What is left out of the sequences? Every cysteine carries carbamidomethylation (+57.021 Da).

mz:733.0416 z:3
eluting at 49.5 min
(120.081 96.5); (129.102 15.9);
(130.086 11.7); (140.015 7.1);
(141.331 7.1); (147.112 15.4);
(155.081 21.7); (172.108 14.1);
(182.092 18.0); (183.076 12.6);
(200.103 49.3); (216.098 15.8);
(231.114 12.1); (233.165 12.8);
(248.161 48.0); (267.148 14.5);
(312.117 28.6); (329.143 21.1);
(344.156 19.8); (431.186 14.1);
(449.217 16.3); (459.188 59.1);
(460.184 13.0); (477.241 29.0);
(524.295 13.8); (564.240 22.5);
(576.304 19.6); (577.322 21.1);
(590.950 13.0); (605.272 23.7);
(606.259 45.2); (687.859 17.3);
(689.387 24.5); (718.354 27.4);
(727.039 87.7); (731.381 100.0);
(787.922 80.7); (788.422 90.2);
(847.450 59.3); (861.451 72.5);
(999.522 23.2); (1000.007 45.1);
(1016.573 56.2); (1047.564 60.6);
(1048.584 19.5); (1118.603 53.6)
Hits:
* QAEFFLSQQASLLKNDETK: firm, 99%
Modifications: none; Theoretical neutral mass: 2196.1063 Da; Precursor mass error: -1.5 ppm; Protein: Anaphase-promoting complex subunit 5 (ANAPC5, Q9UJX4); Protein positions: 211-229; Taxon: Homo sapiens
Interpreted peaks: 731.381: y13++, 120.081: Imm-F, 788.422: y14++ iso1, 727.039: precursor-H2O+++, 787.922: y14++, 861.451: y15++, 1047.564: y9, 847.450: y7, 459.188: b4-NH3, 1118.603: y10, 200.103: b2, 248.161: y2, 606.259: b5-NH3, 312.117: b3-NH3, 718.354: b6-H2O, 605.272: b5-H2O, 999.522: y17++, 329.143: b3, 344.156: internal-SQQ, 182.092: b2-H2O, 687.859: y12++, 129.102: y1-H2O, 216.098: internal-SQ, 147.112: y1, 172.108: a2, 524.295: y9++, 183.076: b2-NH3, 130.086: y1-NH3

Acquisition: Material from Homo sapiens was analysed. Proteins were cut into peptides with trypsin. Fragmented by HCD.